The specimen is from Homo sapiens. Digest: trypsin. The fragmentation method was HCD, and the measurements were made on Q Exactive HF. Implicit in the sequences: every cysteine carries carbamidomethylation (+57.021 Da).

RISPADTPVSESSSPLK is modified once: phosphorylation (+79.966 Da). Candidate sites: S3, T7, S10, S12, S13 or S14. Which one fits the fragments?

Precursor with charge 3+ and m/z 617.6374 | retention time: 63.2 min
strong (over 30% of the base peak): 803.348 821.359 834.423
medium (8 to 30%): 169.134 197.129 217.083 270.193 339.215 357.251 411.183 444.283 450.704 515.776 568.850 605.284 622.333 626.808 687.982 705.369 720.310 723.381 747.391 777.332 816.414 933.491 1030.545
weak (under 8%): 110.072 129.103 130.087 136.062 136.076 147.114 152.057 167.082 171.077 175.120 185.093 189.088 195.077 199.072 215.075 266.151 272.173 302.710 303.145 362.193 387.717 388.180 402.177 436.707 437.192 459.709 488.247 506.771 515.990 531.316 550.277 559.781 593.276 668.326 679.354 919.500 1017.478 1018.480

The position is S3, as in RIS[Phospho]PADTPVSESSSPLK. b5^2 at 303.145, b5 at 605.284 and b6 at 720.310 can be explained by S3 but not by T7. Agreement with b6 at 720.310, b7 at 821.359 and y8 at 834.423 is found for S3 but not for S10. The site that agrees with b6 at 720.310, b7 at 821.359 and y8 at 834.423 is S3 and not S12.

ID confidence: high, 99%
Fragment matches: 129.103 is y1-H2O, 130.087 is y1-NH3, 147.114 is y1, 167.082 is int(SP-H2O), 169.134 is int(PV-CO), 185.093 is int(SP), 189.088 is int(DT-CO), 197.129 is int(PV), 199.072 is int(DT-H2O), 217.083 is int(DT), 270.193 is b2, 303.145 is b5^2, 339.215 is b3-H3PO4, 357.251 is y3, 362.193 is b7-H3PO4^2, 402.177 is b7-H2O^2, 411.183 is b7^2, 437.192 is b3, 444.283 is y4, 450.704 is b8-H2O^2, 459.709 is b8^2, 506.771 is y10-H2O^2, 515.776 is y10^2, 531.316 is y5, 605.284 is b5, 622.333 is b6-H3PO4, 720.310 is b6, 723.381 is b7-H3PO4, 747.391 is y7, 803.348 is b7-H2O, 816.414 is y8-H2O, 821.359 is b7, 834.423 is y8, 919.500 is b9-H3PO4, 933.491 is y9, 1017.478 is b9, 1018.480 is b9 iso1, 1030.545 is y10